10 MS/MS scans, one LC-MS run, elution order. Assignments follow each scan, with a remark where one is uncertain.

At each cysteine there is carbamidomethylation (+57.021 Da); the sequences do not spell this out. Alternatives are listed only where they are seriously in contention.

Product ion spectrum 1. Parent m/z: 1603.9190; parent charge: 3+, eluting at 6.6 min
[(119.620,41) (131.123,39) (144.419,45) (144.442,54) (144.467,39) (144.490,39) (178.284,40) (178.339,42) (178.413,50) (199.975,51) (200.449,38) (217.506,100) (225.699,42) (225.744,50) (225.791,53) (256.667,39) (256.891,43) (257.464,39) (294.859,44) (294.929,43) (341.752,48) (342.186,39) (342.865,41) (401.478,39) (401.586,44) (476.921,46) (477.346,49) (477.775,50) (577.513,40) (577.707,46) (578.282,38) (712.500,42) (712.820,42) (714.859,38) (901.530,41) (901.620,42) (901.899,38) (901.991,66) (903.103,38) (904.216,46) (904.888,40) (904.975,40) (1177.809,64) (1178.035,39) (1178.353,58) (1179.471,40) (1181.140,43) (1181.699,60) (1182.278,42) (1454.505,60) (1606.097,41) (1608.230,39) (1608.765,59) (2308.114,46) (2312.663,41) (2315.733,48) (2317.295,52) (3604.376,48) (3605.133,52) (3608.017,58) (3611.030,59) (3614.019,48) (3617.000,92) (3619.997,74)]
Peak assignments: no assignments
Peptide call: not identified

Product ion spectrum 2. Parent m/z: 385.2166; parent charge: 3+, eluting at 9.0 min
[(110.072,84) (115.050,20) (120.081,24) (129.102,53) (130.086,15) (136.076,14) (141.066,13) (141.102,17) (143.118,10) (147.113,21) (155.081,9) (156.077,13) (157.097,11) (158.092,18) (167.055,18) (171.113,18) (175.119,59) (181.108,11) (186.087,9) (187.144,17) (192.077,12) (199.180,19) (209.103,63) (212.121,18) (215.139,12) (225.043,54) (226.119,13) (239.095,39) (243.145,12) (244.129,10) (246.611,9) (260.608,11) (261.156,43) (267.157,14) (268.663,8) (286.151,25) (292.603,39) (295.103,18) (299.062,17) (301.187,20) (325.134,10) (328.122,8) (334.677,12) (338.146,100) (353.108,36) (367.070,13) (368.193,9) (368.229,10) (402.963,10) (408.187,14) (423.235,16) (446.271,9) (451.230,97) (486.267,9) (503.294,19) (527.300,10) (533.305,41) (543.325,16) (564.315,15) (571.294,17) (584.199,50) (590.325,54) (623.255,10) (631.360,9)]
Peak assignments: 338.146 [b3] | 451.230 [b4] | 110.072 [imm(H)] | 209.103 [b2] | 590.325 [y4] | 129.102 [y1-18] | 261.156 [y2] | 147.113 [y1] | 503.294 [y3] | 423.235 [a4] | 130.086 [y1-17] | 564.315 [b5] | 226.119 [b4(2+)] | 243.145 [y2-18] | 181.108 [a2] | 244.129 [y2-17] | 486.267 [y3-17]
Peptide call: AHELISK[GG]NK
Confidence: 0.98
Modified residues: a diglycine remnant of ubiquitin on K7
Share of listed intensity explained: 42%

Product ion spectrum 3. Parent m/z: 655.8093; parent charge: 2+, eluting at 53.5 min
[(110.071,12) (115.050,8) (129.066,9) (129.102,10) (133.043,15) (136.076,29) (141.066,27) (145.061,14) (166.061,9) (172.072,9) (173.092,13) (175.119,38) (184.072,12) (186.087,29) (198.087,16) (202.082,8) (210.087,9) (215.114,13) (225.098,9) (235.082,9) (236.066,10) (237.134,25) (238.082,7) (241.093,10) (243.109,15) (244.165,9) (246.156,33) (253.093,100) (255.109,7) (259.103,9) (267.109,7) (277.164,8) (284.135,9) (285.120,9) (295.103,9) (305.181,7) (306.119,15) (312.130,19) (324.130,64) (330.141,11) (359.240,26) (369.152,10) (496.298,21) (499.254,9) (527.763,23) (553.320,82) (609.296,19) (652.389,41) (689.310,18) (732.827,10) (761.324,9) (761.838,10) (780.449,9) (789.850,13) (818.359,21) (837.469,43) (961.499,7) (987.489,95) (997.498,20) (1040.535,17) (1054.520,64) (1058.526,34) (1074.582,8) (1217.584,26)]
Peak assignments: 253.093 [b2] | 987.489 [y8] | 324.130 [b3] | 175.119 [y1] | 1058.526 [y9] | 306.119 [b3-18] | 110.071 [imm(H)] | 235.082 [b2-18] | 225.098 [a2]
Peptide call: DHAPEASELWR
Confidence: 0.60
Likely also present: GGAGSGGGSCYGCGQVGHLAR (3+, m/z 655.62): 115.050 [b2] | 186.087 [b3] | 243.109 [b4] | 246.156 [y2] | 330.141 [b5] | 359.240 [y3] | 496.298 [y4] | 553.320 [y5] | 652.389 [y6] | 780.449 [y7] | 837.469 [y8] | 997.498 [y9] | 1054.520 [y10] | 1217.584 [y11]

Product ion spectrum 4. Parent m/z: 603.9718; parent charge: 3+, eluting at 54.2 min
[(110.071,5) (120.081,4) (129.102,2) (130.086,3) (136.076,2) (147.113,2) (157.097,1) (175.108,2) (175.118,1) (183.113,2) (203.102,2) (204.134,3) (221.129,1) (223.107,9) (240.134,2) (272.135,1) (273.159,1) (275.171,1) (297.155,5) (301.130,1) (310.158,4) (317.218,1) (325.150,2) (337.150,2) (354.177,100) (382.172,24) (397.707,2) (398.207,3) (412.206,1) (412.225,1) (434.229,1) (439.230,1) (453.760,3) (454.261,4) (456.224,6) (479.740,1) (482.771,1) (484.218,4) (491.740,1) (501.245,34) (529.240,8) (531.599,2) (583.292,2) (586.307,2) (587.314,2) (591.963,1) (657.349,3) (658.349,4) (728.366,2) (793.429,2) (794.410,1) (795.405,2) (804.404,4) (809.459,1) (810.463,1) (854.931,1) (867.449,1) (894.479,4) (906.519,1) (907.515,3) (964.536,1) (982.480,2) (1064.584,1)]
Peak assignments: no assignments
Peptide call: none found

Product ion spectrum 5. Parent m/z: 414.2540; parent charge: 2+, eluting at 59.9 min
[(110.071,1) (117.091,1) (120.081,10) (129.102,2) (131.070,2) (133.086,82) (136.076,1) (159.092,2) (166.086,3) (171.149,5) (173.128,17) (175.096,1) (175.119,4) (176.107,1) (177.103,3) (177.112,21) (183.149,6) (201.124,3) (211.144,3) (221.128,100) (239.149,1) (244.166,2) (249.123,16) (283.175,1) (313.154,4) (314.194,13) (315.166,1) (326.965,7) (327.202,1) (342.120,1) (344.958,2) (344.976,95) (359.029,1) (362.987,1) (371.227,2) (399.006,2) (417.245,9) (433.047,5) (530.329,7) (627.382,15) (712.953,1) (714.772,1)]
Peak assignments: no assignments
Peptide call: none found

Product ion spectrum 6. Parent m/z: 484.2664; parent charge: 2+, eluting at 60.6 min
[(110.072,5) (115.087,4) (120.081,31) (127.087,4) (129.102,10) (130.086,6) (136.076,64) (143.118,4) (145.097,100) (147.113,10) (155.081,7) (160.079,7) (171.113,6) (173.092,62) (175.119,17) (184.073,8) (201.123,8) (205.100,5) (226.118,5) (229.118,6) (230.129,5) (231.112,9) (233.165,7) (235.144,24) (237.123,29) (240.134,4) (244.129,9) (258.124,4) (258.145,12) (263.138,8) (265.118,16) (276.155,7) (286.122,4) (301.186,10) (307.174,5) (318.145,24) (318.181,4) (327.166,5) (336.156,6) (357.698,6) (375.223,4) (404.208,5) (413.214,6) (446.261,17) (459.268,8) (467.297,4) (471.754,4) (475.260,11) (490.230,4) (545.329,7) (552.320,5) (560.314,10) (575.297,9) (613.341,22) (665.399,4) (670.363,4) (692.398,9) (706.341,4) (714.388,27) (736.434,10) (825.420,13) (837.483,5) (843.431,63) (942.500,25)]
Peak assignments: 120.081 [imm(F)] | 446.261 [y4] | 258.145 [y2-18] | 475.260 [p-18(2+)] | 129.102 [y1-18] | 147.113 [y1] | 692.398 [y6] | 575.297 [b5-18] | 276.155 [y2] | 545.329 [y5] | 130.086 [y1-17] | 258.124 [b2-18] | 375.223 [y3]
Peptide call: QFFVAVEK
Confidence: 0.90
Modified residues: none
Share of listed intensity explained: 16%

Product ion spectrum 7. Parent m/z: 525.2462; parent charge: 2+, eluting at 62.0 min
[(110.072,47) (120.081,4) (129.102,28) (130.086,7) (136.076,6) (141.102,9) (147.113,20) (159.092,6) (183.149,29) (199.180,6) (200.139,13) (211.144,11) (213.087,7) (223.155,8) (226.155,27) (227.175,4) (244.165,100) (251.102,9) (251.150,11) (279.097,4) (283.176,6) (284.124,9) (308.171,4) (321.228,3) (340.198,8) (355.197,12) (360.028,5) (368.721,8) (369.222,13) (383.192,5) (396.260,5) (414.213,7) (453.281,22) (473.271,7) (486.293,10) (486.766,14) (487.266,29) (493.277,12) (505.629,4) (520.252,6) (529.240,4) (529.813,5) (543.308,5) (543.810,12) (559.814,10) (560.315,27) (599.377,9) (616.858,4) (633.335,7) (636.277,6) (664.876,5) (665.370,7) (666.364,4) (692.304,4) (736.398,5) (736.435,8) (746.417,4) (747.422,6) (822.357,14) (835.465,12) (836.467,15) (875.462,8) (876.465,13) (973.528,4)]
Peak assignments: 822.357 [y6] | 200.139 [a2] | 414.213 [b3] | 636.277 [y5] | 159.092 [imm(W)]
Peptide call: NLWNSMER
Confidence: 0.25

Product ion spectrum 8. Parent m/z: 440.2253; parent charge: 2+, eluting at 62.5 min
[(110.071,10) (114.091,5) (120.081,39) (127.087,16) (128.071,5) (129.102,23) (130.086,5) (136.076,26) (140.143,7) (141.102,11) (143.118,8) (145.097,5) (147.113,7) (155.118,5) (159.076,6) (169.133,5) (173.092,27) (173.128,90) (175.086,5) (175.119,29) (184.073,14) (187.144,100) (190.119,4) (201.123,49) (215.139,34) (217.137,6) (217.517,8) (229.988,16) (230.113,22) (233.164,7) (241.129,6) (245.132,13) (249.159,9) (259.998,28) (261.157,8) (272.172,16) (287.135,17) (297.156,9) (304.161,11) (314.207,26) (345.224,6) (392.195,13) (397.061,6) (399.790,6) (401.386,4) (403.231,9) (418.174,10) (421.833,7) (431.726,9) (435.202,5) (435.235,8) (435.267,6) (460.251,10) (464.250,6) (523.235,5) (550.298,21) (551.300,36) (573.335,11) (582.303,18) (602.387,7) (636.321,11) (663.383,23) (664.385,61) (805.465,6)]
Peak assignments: no assignments
Peptide call: none found

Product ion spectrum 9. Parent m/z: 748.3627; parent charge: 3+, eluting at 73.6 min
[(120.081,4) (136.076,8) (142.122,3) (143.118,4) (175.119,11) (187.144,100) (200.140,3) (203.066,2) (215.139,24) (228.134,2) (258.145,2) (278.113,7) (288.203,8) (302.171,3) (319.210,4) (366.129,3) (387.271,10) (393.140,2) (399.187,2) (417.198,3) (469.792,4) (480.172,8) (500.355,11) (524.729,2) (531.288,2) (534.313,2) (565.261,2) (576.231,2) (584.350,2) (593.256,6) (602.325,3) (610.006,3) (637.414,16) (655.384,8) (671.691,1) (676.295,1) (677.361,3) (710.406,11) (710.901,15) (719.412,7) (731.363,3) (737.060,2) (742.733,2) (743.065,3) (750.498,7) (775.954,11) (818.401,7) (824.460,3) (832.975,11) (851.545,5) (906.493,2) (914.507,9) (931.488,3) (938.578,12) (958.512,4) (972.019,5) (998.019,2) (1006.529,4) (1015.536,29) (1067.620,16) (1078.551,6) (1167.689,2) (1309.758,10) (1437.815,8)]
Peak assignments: 175.119 [y1] | 818.401 [y7] | 1078.551 [y9] | 120.081 [imm(F)] | 602.325 [y5] | 931.488 [y8] | 731.363 [y6] | 531.288 [y4]
Peptide call: TTGTSSSTQQSVFLSEANIER
Confidence: 0.90
Modified residues: none
Share of listed intensity explained: 8%

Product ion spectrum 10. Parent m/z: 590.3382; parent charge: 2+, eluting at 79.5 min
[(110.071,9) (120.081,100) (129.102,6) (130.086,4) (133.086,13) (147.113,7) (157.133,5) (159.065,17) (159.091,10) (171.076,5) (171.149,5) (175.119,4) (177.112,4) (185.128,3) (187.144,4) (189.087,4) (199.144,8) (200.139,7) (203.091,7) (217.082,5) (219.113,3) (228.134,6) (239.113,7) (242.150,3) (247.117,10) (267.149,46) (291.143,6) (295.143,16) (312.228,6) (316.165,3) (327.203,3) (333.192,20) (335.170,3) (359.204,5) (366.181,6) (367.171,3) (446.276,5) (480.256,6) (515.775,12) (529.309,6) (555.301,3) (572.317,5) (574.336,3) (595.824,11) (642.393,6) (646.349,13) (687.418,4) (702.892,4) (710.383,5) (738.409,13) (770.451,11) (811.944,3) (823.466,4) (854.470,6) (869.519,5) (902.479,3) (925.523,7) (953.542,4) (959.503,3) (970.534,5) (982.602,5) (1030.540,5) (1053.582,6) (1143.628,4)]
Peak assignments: no assignments
Peptide call: unidentified
Several fragments fit a peptide of similar m/z: FFAITHQTHLQIWK (3+, m/z 590.65): 147.113 [y1] | 295.143 [b2] | 333.192 [y2] | 366.181 [b3] | 446.276 [y3] | 574.336 [y4] | 687.418 [y5] | 925.523 [y7] | 1053.582 [y8]

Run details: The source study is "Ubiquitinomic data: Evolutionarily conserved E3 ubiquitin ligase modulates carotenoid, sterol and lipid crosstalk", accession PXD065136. Origin (species): Phaffia rhodozyma. The sample: strain: CBS 6938; material: cells; time: 12 h culture; extract: K-ε-GG ubiquitin remnant peptide enrichment. The digesting enzyme was trypsin. Spectra from Q Exactive HF-X, fragmentation method HCD.